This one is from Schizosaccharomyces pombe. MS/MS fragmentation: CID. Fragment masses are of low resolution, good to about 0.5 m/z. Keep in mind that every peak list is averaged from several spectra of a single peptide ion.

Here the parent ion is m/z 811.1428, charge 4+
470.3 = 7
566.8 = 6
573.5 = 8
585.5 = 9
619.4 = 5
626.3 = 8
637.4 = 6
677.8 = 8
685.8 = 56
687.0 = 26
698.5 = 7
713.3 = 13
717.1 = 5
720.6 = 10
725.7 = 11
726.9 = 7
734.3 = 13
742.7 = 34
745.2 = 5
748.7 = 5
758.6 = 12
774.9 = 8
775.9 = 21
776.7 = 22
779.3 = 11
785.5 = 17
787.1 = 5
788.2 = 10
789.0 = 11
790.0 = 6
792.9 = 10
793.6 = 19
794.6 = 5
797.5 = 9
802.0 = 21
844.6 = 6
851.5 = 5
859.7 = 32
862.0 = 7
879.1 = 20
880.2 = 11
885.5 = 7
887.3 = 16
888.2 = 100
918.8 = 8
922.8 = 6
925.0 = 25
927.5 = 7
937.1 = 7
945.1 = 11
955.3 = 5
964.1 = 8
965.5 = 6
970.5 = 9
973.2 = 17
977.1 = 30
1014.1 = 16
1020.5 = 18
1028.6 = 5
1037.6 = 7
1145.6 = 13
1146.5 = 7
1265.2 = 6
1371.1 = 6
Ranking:
1) SPEGVDKPENDEGLGSFLPKPQDGENSASLK (prob. 99%)
Mods: none | Calculated monoisotopic mass: 3240.5422 Da | Matched intensity: 48% | Backbone bonds with an ion: 14 of 30 | Species: Schizosaccharomyces pombe | Residues the ladder does not order: S1-E3, G4-V5, D6-K7, P8-D11, S16-F17, P21-Q22, D23-E25, N26-K31
Assignments: y6 = 619.4, y12^2+ = 637.4, b13^2+ = 677.8, y13^2+ = 685.8, b7 = 713.3, b14^2+ = 734.3, y14^2+ = 742.7, b22^3+ = 774.9, b16-H2O^2+ = 797.5, y16^2+ = 859.7, y17^2+ = 888.2, y26^3+ = 925.0, b18-H2O^2+ = 927.5, y19-H2O^2+ = 964.1, y19^2+ = 973.2, y28^3+ = 977.1, y20-H2O^2+ = 1028.6, y20^2+ = 1037.6, y11 = 1145.6, y11 isotope = 1146.5, y24^2+ = 1265.2